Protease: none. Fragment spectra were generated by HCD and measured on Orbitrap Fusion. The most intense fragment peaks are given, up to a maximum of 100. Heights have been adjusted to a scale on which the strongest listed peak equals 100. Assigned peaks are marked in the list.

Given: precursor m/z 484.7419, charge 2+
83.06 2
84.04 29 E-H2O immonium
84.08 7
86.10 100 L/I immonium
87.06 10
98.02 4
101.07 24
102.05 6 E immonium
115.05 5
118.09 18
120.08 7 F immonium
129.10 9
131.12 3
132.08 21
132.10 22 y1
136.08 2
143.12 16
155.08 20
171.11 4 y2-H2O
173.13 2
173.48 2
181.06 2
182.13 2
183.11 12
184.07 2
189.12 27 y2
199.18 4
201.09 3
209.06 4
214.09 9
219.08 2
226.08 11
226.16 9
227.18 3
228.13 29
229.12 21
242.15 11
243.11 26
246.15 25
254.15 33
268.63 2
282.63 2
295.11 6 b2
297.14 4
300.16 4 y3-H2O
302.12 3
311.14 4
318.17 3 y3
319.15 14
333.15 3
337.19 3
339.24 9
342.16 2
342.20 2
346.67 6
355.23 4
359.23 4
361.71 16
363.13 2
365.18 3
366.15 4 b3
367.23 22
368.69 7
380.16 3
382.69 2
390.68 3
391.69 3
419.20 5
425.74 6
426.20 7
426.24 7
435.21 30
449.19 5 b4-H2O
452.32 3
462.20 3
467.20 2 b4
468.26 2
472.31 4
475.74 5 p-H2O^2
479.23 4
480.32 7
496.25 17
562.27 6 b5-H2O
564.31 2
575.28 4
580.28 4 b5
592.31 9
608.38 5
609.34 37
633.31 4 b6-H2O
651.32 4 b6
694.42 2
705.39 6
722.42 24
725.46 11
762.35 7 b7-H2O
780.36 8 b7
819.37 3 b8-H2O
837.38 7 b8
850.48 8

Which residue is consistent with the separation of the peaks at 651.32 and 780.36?
The spacing of 129.04 matches glutamate (E), whose residue mass is 129.04.

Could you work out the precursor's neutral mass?
M = (m/z − 1.00728) × 2 = 967.469 Da.

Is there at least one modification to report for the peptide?
Yes, this peptide has oxidation on M2.

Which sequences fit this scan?
FM(ox)ATIAEGL
Estimated confidence: confident
Runners-up: none in contention
Further peaks fit a co-eluting peptide: NQPGVLIQV, 2+, precursor 484.28. Ions: 118.09 y1 | 243.11 b2 | 246.15 y2 | 359.23 y3 | 472.31 y4 | 496.25 b5 | 609.34 b6 | 722.42 b7 | 725.46 y7 | 850.48 b8